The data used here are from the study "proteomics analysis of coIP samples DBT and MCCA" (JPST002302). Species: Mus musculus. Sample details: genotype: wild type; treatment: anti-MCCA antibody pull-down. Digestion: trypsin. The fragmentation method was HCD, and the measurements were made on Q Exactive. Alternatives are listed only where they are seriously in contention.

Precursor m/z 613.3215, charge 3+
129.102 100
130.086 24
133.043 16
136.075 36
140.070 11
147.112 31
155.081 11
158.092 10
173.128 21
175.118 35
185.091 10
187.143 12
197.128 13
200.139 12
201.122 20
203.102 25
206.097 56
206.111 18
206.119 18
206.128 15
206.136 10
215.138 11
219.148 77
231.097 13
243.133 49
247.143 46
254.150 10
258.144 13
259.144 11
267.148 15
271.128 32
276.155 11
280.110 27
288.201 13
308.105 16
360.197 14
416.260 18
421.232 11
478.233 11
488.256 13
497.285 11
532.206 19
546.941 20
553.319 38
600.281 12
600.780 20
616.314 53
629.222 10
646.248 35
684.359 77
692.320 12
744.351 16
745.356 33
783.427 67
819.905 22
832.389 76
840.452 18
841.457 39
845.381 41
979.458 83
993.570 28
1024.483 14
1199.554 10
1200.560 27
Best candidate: KAPGVM(diox)DNPLVMHQLR
Confidence in the match: 85%
Alternatives: anything else, probability 15%
Modified residues: dioxidation on M6
Chemical formula: C78H132N24O23S2
Error: +4.8 ppm
Protein match: Myosin-6 (Myh6, Q02566)
Position in protein: 681-696
Observed mass: 1836.943 Da
Residues whose order the peaks leave open: K1-A2, P3-M6, D7-N8, P9-L10
Assigned peaks:
158.09 → y1-NH3
175.12 → y1
200.14 → b2
254.15 → internal-PGV
288.20 → y2
416.26 → y3
497.29 → y8²⁺
532.21 → internal-PGVM(diox)D
546.94 → y14³⁺
553.32 → y4
616.31 → b6
646.25 → internal-PGVM(diox)DN
684.36 → y5
783.43 → y6
819.91 → y14²⁺
845.38 → b8
993.57 → y8